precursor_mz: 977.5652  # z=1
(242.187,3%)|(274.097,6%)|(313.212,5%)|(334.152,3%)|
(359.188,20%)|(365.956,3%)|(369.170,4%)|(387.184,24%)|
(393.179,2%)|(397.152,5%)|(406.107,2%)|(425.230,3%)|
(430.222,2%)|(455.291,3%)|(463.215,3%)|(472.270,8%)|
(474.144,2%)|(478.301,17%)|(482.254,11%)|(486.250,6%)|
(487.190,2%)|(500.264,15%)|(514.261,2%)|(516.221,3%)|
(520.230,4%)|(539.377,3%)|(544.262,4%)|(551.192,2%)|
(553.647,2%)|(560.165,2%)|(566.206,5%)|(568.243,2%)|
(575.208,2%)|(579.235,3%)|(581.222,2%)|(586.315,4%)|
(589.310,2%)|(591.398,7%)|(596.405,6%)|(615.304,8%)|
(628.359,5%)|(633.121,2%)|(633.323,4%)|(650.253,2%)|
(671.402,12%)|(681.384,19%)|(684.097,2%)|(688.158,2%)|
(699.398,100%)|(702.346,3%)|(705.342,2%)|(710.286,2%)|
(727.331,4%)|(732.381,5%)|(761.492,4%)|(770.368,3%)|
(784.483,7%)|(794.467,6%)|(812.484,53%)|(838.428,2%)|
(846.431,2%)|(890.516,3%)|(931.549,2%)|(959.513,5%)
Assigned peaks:
478.301	y4
591.398	y5
761.492	y7
890.516	y8
274.097	b3
387.184	b4
500.264	b5
628.359	b6
699.398	b7
812.484	b8
369.170	b4-H2O
482.254	b5-H2O
681.384	b7-H2O
794.467	b8-H2O
359.188	a4
472.270	a5
671.402	a7
784.483	a8
959.513	prec-H2O
242.187	IK internal
Matches:
* SEGLIKALF (0.99)
Calculated monoisotopic mass: 976.5593 Da
Precursor mass error: -1.4 ppm
Explained intensity: 70%
Bonds covered: 8 of 8
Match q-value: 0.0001
Species: Homo sapiens
Measured neutral mass: 976.558 Da

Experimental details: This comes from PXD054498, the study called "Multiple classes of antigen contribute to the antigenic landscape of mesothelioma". Sample species: Homo sapiens. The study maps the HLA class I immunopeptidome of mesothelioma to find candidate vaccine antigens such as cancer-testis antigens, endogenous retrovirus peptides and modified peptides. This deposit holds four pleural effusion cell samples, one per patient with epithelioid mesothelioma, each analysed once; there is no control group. The sample: material: pleural effusion cells; clinical group: epithelioid malignant pleural mesothelioma; extract: HLA class I peptides (W6/32 immunoprecipitation). Digestion protocol: none (no protease). Acquisition was done on Bruker Daltonics timsTOF series.